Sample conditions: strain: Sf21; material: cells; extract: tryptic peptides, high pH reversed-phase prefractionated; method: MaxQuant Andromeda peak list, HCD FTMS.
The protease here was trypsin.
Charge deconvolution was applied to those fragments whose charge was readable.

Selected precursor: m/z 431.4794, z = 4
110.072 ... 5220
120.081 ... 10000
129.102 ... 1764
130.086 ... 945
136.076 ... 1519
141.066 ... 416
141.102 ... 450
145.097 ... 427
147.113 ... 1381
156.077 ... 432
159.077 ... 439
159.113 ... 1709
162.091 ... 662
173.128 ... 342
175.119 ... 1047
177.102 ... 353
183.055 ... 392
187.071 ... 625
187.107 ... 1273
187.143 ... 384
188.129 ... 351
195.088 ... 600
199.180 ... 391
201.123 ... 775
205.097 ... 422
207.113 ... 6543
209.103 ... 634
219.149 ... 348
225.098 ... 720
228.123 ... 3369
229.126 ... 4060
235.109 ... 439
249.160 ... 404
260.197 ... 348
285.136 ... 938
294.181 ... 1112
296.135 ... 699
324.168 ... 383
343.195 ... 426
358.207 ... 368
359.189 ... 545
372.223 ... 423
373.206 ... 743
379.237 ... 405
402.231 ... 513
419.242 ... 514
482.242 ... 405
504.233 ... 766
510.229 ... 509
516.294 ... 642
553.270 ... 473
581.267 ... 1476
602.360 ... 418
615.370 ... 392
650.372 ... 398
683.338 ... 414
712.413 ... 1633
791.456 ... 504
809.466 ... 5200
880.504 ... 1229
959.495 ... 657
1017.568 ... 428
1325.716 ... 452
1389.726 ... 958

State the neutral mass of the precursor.
By the relation M = (m/z − 1.00728) × 4, M is 1721.888 Da.

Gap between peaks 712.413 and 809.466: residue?
Subtraction gives 97.053, which matches the residue mass of proline (P) (97.053).

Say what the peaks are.
  147.11 y1
  294.18 y2
  712.41 y6
  809.47 y7
  880.50 y8
  1017.57 y9
  1389.73 y13
  187.11 b2
  129.10 y1-H2O
  130.09 y1-NH3
  159.11 a2
  159.08 internal GE-CO
  177.10 internal FG-CO
  187.07 internal GE
  205.10 internal FG
  207.11 internal SF-CO
  209.10 internal HA
  225.10 internal SH
  235.11 internal SF
  285.14 internal HF
  296.14 internal SHA
  324.17 internal VSH
  379.24 internal PPAL
  419.24 internal PALH
  516.29 internal PPALH
  110.07 H immonium
  120.08 F immonium

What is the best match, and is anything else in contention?
* VSFGEVSHAPPALHFK - 99%

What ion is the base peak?
The identity of the m/z 120.081 peak is F immonium: the immonium ion of phenylalanine.

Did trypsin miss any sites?
None were missed.

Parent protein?
Coiled-coil domain-containing protein 137 isoform X1 (LOC118264680, A0A9R0EGU1, Spodoptera frugiperda), residues 202 to 217 (shared; other genes: 1).

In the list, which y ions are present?
y1, y2, y6, y7, y8, y9 and y13.